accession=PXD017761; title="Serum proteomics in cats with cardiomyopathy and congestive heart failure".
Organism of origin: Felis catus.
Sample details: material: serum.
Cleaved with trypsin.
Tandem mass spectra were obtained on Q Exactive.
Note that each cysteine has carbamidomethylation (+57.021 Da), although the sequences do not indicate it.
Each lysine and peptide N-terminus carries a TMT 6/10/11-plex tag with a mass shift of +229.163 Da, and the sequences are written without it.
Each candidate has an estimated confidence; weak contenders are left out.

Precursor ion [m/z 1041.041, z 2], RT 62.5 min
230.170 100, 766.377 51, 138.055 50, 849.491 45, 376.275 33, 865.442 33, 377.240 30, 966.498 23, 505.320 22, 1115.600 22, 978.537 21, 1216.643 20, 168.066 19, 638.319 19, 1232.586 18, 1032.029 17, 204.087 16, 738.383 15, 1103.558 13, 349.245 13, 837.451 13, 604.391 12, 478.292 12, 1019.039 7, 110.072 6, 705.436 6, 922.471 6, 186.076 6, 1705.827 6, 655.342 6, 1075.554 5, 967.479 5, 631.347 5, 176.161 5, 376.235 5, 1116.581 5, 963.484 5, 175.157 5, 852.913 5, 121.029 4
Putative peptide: FTCQVTHEGSTVEK, 99%
Mods: only the fixed ones
Molecular formula: C84[13C]8H147N21[15N]2O29S
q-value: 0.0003
Residues the ladder does not order: G9-S10
Ions assigned:
230.170 100 <whole tag>, 766.377 51 <b4>, 138.055 50 <?>, 849.491 45 <y6>, 376.275 33 <y1>, 865.442 33 <b5>, 377.240 30 <b1>, 966.498 23 <b6>, 505.320 22 <y2>, 1115.600 22 <y8>, 978.537 21 <y7>, 1216.643 20 <y9>, 168.066 19 <?>, 638.319 19 <b3>, 1232.586 18 <b8>, 1032.029 17 <precursor-H2O++>, 204.087 16 <?>, 738.383 15 <a4>, 1103.558 13 <b7>, 349.245 13 <a1>, 837.451 13 <a5>, 604.391 12 <y3>, 478.292 12 <b2>, 1019.039 7 <?>, 110.072 6 <immonium H>, 705.436 6 <y4>, 922.471 6 <?>, 186.076 6 <?>, 1705.827 6 <b13>, 655.342 6 <?>, 1075.554 5 <a7>, 967.479 5 <?>, 631.347 5 <?>, 176.161 5 <?>, 376.235 5 <?>, 1116.581 5 <?>, 963.484 5 <?>, 175.157 5 <?>, 852.913 5 <y13++>, 121.029 4 <?>